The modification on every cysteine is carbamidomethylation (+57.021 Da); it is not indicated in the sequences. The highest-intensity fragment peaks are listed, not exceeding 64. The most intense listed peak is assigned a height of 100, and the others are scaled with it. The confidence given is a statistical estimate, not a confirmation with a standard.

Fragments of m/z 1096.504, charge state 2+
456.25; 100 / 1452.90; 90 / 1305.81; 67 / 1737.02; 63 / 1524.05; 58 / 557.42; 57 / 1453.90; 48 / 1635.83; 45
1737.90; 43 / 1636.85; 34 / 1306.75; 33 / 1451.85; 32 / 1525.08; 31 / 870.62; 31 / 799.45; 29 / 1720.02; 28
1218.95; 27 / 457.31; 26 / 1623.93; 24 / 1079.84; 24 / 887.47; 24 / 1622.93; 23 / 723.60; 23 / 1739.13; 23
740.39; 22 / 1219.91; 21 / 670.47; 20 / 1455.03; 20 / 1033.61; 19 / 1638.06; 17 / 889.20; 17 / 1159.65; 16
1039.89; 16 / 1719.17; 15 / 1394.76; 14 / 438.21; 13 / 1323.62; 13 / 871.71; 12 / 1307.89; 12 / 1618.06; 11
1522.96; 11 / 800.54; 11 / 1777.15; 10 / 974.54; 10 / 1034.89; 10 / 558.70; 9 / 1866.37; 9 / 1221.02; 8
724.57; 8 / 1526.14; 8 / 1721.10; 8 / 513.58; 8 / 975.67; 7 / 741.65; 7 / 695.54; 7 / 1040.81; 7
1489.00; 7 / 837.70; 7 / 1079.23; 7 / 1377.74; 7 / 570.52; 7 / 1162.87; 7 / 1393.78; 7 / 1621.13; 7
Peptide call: NPDGGEVAFSGQYAEITPPSR
Match probability: 90%
Molecular formula: C95H142N26O34
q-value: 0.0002
Precursor neutral mass: 2190.993 Da
Order taken from the database: P2-E6, G11-Q12, P18-R21
Annotation: 456.25 = y4+; 1452.90 = y13+; 1305.81 = y12+; 1737.02 = b17+; 1524.05 = y14+; 557.42 = y5+; 1453.90 = y13+ isotope; 1635.83 = b16+; 1737.90 = b17+ isotope; 1636.85 = b16+ isotope; 1306.75 = y12+ isotope; 1525.08 = y14+ isotope; 870.62 = y8+; 799.45 = y7+; 1218.95 = y11+; 457.31 = y4+ isotope; 1623.93 = y15+ isotope; 887.47 = b9+; 1622.93 = y15+; 723.60 = b8-NH3+; 740.39 = b8+; 1219.91 = y11+ isotope; 670.47 = y6+; 1033.61 = y9+; 1159.65 = b12+; 1039.89 = y20++; 438.21 = y4-H2O+; 871.71 = y8+ isotope; 1522.96 = b15+; 800.54 = y7+ isotope; 974.54 = b10+; 724.57 = b8-NH3+ isotope; 975.67 = b10+ isotope; 570.52 = b6+; 1393.78 = b14+

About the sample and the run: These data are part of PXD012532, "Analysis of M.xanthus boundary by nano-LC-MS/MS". Sample organism: Myxococcus xanthus DK 1622. Proteomics of Myxococcus xanthus colony boundaries formed between wild-type DK1622 and the incompatible immunity mutant ΔMXAN_0049 on agar plates. Cells from the boundary zone are compared with cells from non-boundary interaction zones (DK1622 against DK1622 and ΔMXAN_0049 against ΔMXAN_0049), with three biological replicates each. Experimental condition: strain: DK1622; material: colony cells from interaction zone; medium: CTT agar (1.5%); pairing: wild type with wild type (non-boundary); genotype: wild type. Digestion of the proteins employed trypsin. Setup: LTQ Orbitrap Velos, CID. Fragments were measured at unit resolution, so match them within 0.5 m/z.